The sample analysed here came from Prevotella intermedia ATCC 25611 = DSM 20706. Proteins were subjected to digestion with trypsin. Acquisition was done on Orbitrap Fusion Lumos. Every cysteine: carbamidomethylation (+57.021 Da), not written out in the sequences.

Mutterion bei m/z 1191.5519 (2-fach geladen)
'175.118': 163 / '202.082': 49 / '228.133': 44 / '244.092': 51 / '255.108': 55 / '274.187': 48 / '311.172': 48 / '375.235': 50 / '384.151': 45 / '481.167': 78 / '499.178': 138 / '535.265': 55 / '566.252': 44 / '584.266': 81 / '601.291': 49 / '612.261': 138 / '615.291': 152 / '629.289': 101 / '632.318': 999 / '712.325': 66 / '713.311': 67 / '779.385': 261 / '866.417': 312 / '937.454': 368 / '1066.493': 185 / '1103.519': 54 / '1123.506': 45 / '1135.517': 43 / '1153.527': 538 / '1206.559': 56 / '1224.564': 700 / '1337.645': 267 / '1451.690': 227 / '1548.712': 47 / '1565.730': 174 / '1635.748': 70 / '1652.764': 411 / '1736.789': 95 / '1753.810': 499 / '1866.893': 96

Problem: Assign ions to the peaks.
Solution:
ion	m/z
y(1)	175.118
y(2)	274.187
y(3)	375.235
y(4)	535.265
y(5)	632.318
y(6)	779.385
y(7)	866.417
y(8)	937.454
y(9)	1066.493
y(10)	1153.527
y(11)	1224.564
y(12)	1337.645
y(13)	1451.690
y(14)	1565.730
y(15)	1652.764
y(16)	1753.810
y(17)	1866.893
b(3)	202.082
b(7)	629.289
y(5)-NH3	615.291
y(10)-H2O	1135.517
y(11)-H2O	1206.559
y(14)-NH3	1548.712
y(15)-NH3	1635.748
y(16)-NH3	1736.789
b(4)-H2O	255.108
b(5)-H2O	384.151
b(6)-NH3	499.178
b(7)-NH3	612.261
b(8)-H2O	712.325
b(8)-NH3	713.311
a(7)	601.291
NL internal	228.133
EN internal	244.092

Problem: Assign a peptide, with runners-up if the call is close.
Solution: GGSAENLTSNNLASEASFPCTVR (0.99)

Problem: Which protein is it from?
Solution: Uncharacterized protein (CTM46_07605, A0A2D3LL80), residues 37 to 59; the same sequence is also encoded elsewhere (other genes: 1).

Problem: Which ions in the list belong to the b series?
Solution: b3 and b7.